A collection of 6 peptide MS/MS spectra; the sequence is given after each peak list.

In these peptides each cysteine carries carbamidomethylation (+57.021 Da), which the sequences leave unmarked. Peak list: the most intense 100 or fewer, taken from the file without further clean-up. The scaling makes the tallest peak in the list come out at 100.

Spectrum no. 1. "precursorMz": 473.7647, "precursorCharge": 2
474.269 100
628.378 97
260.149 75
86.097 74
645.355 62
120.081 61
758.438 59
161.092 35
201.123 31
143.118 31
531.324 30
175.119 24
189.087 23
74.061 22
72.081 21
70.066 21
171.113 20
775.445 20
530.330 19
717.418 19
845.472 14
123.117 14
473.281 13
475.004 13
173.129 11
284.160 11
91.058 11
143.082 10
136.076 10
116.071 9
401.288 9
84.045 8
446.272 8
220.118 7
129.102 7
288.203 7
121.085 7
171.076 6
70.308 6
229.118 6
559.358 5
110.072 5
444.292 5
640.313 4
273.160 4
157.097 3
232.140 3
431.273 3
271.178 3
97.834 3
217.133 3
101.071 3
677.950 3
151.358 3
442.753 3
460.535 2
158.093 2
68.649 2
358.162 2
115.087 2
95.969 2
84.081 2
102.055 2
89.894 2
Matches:
1. TSLDELIR (almost certain, 99%)
Calculated monoisotopic mass: 945.5131 Da | Source protein: GDP-mannose 4,6-dehydratase (gmd, Q51366) | Precursor neutral mass: 945.515 Da
Identified fragments: 86.097 imm L/I, 645.355 y5, 758.438 y6, 161.092 a2, 175.119 y1, 189.087 b2, 74.061 a1, 530.330 y4, 845.472 y7, 284.160 b3-H2O, 401.288 y3, 84.045 imm E-H2O, 288.203 y2, 171.076 b2-H2O, 271.178 y2-NH3, 158.093 y1-NH3, 358.162 int LDE, 102.055 imm E

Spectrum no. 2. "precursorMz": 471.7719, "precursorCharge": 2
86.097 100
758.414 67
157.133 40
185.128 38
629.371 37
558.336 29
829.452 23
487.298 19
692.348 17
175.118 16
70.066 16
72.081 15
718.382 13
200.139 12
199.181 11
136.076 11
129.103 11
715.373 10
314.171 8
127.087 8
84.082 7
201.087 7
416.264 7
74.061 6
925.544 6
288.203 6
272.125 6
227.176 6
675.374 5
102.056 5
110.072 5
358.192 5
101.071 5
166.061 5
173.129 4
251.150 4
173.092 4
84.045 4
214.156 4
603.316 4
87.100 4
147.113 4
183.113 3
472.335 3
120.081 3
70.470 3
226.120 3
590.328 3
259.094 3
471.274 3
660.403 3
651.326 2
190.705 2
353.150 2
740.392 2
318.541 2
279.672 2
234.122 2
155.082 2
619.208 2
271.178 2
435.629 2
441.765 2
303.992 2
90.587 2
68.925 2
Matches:
1. LAEAAAQLR (almost certain, 99%)
Calculated monoisotopic mass: 941.5294 Da | Source protein: ATP synthase epsilon chain (atpC, Q9HT21) | Precursor neutral mass: 941.529 Da
Identified fragments: 86.097 imm L/I, 758.414 y7, 157.133 a2, 185.128 b2, 629.371 y6, 558.336 y5, 829.452 y8, 487.298 y4, 175.118 y1, 314.171 b3, 201.087 int AE, 416.264 y3, 288.203 y2, 272.125 int AEA, 102.056 imm E, 101.071 imm Q, 173.092 int AE-CO, 84.045 imm E-H2O, 87.100 imm L/I isotope, 279.672 y5++, 271.178 y2-NH3

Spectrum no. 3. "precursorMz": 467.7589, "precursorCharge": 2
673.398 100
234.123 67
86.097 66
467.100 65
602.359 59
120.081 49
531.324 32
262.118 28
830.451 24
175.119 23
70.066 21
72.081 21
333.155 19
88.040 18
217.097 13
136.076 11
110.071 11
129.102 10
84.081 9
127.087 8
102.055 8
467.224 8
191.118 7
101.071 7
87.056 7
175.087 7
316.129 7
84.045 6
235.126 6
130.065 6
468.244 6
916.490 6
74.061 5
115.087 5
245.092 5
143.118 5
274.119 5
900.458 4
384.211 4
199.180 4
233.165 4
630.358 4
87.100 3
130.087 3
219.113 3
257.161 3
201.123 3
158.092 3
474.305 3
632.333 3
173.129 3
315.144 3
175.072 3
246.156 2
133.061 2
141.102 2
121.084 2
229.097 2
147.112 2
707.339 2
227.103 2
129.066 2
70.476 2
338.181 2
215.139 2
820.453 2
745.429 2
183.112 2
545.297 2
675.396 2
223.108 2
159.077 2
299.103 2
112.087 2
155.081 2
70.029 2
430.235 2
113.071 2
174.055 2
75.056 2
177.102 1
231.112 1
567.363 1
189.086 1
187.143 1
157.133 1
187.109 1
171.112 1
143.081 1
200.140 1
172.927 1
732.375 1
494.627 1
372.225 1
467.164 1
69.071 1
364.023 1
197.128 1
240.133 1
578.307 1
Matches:
1. NFAAGSLVR (almost certain, 99%)
Calculated monoisotopic mass: 933.5032 Da | Source protein: Phosphoribosylaminoimidazole-succinocarboxamide synthase (purC, Q9I4W0) | Precursor neutral mass: 933.503 Da
Identified fragments: 673.398 y7, 234.123 a2, 86.097 imm L/I, 602.359 y6, 120.081 imm F, 531.324 y5, 262.118 b2, 175.119 y1, 72.081 imm V, 333.155 b3, 191.118 int FA-CO, 101.071 int AG-CO, 87.056 a1, 316.129 b3-NH3, 235.126 a2 isotope, 115.087 int AA-CO, 245.092 b2-NH3, 87.100 imm L/I isotope, 219.113 int FA, 257.161 y2-NH3, 201.123 int SL, 158.092 y1-NH3, 474.305 y4, 173.129 int SL-CO, 315.144 b3-H2O, 121.084 imm F isotope, 129.066 int AG, 183.112 int SL-H2O, 112.087 imm R-NH3, 143.081 int AA

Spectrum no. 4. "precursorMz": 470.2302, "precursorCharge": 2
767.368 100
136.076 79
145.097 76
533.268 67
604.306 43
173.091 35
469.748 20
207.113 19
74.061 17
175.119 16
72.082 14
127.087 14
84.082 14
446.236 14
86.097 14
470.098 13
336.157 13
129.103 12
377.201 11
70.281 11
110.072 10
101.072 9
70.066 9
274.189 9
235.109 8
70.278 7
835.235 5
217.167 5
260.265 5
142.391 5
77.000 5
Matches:
1. TAYASAAER (almost certain, 99%)
Calculated monoisotopic mass: 938.4458 Da | Precursor neutral mass: 938.446 Da
Identified fragments: 767.368 y7, 136.076 imm Y, 145.097 a2, 533.268 y5, 604.306 y6, 173.091 b2, 207.113 int AY-CO, 74.061 a1, 175.119 y1, 446.236 y4, 336.157 b3, 235.109 int AY

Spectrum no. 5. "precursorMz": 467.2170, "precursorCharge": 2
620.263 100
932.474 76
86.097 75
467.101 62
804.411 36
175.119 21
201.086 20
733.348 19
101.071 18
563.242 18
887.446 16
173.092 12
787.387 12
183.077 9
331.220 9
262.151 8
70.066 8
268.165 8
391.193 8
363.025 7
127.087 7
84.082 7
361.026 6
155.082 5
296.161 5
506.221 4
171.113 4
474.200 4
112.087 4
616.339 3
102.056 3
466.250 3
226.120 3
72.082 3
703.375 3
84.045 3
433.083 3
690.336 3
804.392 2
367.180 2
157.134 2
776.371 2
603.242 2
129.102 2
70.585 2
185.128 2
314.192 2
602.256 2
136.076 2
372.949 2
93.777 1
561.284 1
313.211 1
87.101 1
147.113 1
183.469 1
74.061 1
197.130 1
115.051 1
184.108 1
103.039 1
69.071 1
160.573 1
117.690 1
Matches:
1. EAIGGDESR (almost certain, 99%)
Calculated monoisotopic mass: 932.4199 Da | Source protein: DNA topoisomerase 1 (topA, Q9HZJ5) | Precursor neutral mass: 932.419 Da
Identified fragments: 620.263 y6, 86.097 imm L/I, 175.119 y1, 201.086 b2, 733.348 y7, 563.242 y5, 173.092 a2, 183.077 b2-H2O, 262.151 y2, 391.193 y3, 296.161 b3-H2O, 506.221 y4, 171.113 int IG, 112.087 imm R-NH3, 102.056 a1, 84.045 imm E-H2O, 804.392 y8, 367.180 y7++, 157.134 int AI-CO, 603.242 y6-NH3, 185.128 int AI, 602.256 y6-H2O, 87.101 imm L/I isotope, 115.051 int GG

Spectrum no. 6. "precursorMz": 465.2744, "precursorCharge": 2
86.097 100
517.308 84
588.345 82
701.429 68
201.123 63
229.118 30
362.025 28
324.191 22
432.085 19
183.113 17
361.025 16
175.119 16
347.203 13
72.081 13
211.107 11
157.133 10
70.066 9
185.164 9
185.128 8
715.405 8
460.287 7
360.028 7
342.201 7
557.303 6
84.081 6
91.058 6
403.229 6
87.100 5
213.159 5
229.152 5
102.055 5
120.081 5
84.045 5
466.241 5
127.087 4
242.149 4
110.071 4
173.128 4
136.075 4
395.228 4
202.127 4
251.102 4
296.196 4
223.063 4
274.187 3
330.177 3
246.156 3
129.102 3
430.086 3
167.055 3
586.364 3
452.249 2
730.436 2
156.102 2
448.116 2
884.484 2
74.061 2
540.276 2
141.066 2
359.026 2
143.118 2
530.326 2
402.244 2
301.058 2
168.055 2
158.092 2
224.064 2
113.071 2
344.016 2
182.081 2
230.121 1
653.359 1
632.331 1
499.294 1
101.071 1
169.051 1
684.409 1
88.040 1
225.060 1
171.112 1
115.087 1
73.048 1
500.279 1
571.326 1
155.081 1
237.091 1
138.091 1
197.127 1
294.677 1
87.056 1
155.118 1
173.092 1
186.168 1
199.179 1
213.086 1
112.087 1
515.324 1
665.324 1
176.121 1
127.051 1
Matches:
1. EVLAGLTAR (almost certain, 99%)
Calculated monoisotopic mass: 928.5342 Da | Source protein: RNA polymerase sigma factor RpoD (rpoD, P26480) | Precursor neutral mass: 928.534 Da
Identified fragments: 86.097 imm L/I, 517.308 y5, 588.345 y6, 701.429 y7, 201.123 a2, 229.118 b2, 324.191 b3-H2O, 175.119 y1, 347.203 y3, 72.081 imm V, 211.107 b2-H2O, 157.133 int LA-CO, 185.164 int VL-CO, 185.128 int LA, 460.287 y4, 342.201 b3, 87.100 imm L/I isotope, 213.159 int VL, 102.055 a1, 84.045 imm E-H2O, 242.149 int LAG, 395.228 b4-H2O, 202.127 a2 isotope, 330.177 y3-NH3, 246.156 y2, 452.249 b5-H2O, 74.061 imm T, 143.118 int GL-CO, 158.092 y1-NH3, 230.121 b2 isotope, 499.294 y5-H2O, 171.112 int GL, 500.279 y5-NH3, 155.081 int TA-H2O, 294.677 y6++, 173.092 int TA, 186.168 int VL-CO isotope, 112.087 imm R-NH3, 176.121 y1 isotope

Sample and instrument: In terms of species, the sample is from Pseudomonas aeruginosa BWHPSA046. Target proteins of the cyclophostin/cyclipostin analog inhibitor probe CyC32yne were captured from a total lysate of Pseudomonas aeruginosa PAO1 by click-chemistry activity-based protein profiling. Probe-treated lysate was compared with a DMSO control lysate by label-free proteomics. The digesting enzyme was trypsin. Data acquired on Q Exactive Plus. Fragment m/z values are singly charged equivalents where a charge could be assigned, and as recorded otherwise.